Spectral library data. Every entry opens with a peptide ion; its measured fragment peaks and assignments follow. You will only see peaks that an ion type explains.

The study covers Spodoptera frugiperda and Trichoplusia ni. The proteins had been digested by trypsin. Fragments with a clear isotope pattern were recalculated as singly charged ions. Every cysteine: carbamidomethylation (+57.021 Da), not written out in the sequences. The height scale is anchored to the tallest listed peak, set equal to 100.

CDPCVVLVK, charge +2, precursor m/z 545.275
pic 129.102 intensité 24 = y1-H2O
pic 130.086 intensité 30 = y1-NH3
pic 133.043 intensité 44 = a1
pic 147.113 intensité 47 = y1
pic 246.181 intensité 19 = y2
pic 248.070 intensité 23 = a2
pic 276.065 intensité 44 = b2
pic 312.228 intensité 10 = internal-VVL
pic 357.160 intensité 86 = internal-PCV
pic 359.265 intensité 20 = y3
pic 373.118 intensité 6 = b3
pic 456.228 intensité 68 = internal-PCVV
pic 458.334 intensité 19 = y4
pic 472.258 intensité 8 = internal-CVVL
pic 557.402 intensité 15 = y5
pic 569.312 intensité 47 = internal-PCVVL
pic 632.216 intensité 5 = b5
pic 668.381 intensité 11 = internal-PCVVLV
pic 717.432 intensité 26 = y6
pic 814.486 intensité 100 = y7
Reliability: 0.99

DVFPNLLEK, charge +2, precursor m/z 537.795
pic 120.081 intensité 85 = Imm-F
pic 129.102 intensité 6 = y1-H2O
pic 130.086 intensité 4 = y1-NH3
pic 147.113 intensité 9 = y1
pic 187.108 intensité 100 = a2
pic 199.180 intensité 2 = internal-LL-CO
pic 200.139 intensité 15 = internal-NL-CO
pic 212.103 intensité 20 = internal-PN
pic 215.103 intensité 26 = b2
pic 217.134 intensité 3 = internal-FP-CO
pic 227.175 intensité 2 = internal-LL
pic 228.134 intensité 4 = internal-NL
pic 245.128 intensité 3 = internal-FP
pic 258.145 intensité 7 = y2-H2O
pic 276.155 intensité 6 = y2
pic 325.187 intensité 28 = internal-PNL
pic 341.218 intensité 2 = internal-NLL
pic 359.169 intensité 3 = internal-FPN
pic 389.240 intensité 9 = y3
pic 438.270 intensité 9 = internal-PNLL
pic 472.253 intensité 5 = internal-FPNL
pic 502.324 intensité 7 = y4
pic 567.312 intensité 8 = internal-PNLLE
pic 599.341 intensité 2 = y5-NH3
pic 616.366 intensité 9 = y5
pic 696.393 intensité 2 = y6-NH3
pic 713.419 intensité 65 = y6
pic 860.488 intensité 18 = y7
Reliability: 0.99

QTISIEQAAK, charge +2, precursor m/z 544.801
pic 129.102 intensité 100 = y1-H2O
pic 130.086 intensité 55 = y1-NH3
pic 147.113 intensité 90 = y1
pic 201.123 intensité 43 = y2-NH3
pic 202.118 intensité 17 = a2
pic 212.103 intensité 53 = b2-H2O
pic 213.087 intensité 17 = b2-NH3
pic 218.150 intensité 33 = y2
pic 230.113 intensité 19 = b2
pic 289.187 intensité 36 = y3
pic 326.170 intensité 23 = b3-NH3
pic 400.221 intensité 17 = y4-NH3
pic 417.245 intensité 24 = y4
pic 528.276 intensité 13 = y5-H2O
pic 529.266 intensité 14 = y5-NH3
pic 654.344 intensité 20 = b6-H2O
pic 659.372 intensité 27 = y6
pic 746.403 intensité 89 = y7
pic 782.404 intensité 21 = b7-H2O
pic 853.441 intensité 13 = b8-H2O
pic 859.488 intensité 31 = y8
Reliability: 0.99

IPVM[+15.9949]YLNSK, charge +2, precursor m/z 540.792
pic 129.102 intensité 49 = y1-H2O
pic 130.086 intensité 26 = y1-NH3
pic 136.076 intensité 100 = Imm-Y
pic 147.113 intensité 34 = y1
pic 183.149 intensité 18 = a2
pic 211.144 intensité 17 = b2
pic 216.134 intensité 6 = y2-H2O
pic 234.145 intensité 16 = y2
pic 331.161 intensité 7 = y3-NH3
pic 344.164 intensité 20 = internal-PVM[+15.9949]
pic 348.188 intensité 20 = y3
pic 424.189 intensité 6 = internal-M[+15.9949]YL
pic 461.272 intensité 13 = y4
pic 507.228 intensité 12 = internal-PVM[+15.9949]Y
pic 620.309 intensité 5 = b5
pic 624.336 intensité 23 = y5
pic 707.372 intensité 42 = y6-CH4SO
pic 734.351 intensité 6 = internal-PVM[+15.9949]YLN
pic 771.370 intensité 41 = y6
pic 806.442 intensité 26 = y7-CH4SO
pic 870.439 intensité 22 = y7
pic 903.494 intensité 40 = y8-CH4SO
pic 967.492 intensité 57 = y8
Reliability: 0.99

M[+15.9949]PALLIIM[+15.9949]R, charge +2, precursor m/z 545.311
pic 175.119 intensité 50 = y1
pic 181.097 intensité 86 = b2-CH4SO
pic 217.100 intensité 18 = a2
pic 245.095 intensité 77 = b2
pic 252.134 intensité 47 = b3-CH4SO
pic 316.131 intensité 45 = b3
pic 371.240 intensité 29 = y3-CH4SO
pic 429.214 intensité 16 = b4
pic 435.238 intensité 24 = y3
pic 484.324 intensité 81 = y4-CH4SO
pic 548.322 intensité 49 = y4
pic 597.408 intensité 100 = y5-CH4SO
pic 661.407 intensité 42 = y5
pic 710.492 intensité 96 = y6-CH4SO
pic 774.489 intensité 28 = y6
pic 781.529 intensité 74 = y7-CH4SO
pic 845.530 intensité 21 = y7
pic 878.582 intensité 61 = y8-CH4SO
pic 942.583 intensité 10 = y8
Reliability: 0.99